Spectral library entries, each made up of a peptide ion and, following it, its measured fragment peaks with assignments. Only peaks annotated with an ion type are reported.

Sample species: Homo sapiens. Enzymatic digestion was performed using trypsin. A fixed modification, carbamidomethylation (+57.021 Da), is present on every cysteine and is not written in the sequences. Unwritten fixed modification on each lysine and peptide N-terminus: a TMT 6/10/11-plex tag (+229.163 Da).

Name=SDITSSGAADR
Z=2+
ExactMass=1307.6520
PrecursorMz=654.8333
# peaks
(112.087,124) imm. R-NH3
(158.093,84) y(1)-NH3
(175.118,1000) y(1)
(230.169,660) tag ion
(273.118,84) y(2)-NH3
(432.228,612) b(2)
(545.314,90) b(3)
(646.362,111) b(4)
(877.435,530) b(7)
(1134.527,105) b(10)
Confidence: 0.99

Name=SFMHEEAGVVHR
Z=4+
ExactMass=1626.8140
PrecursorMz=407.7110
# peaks
(102.056,36) imm. E
(110.072,1000) imm. H
(120.081,32) imm. F
(158.093,50) y(1)-NH3
(175.119,401) y(1)
(230.170,114) tag ion
(237.133,29) internal VH
(312.177,339) y(2)
(317.202,53) b(1)
(366.690,106) b(4)^2
(411.246,215) y(3)
(431.208,44) b(5)^2
(464.268,205) b(2)
(567.321,54) a(3)
(595.310,410) b(3)
(732.367,55) b(4)
Confidence: 0.99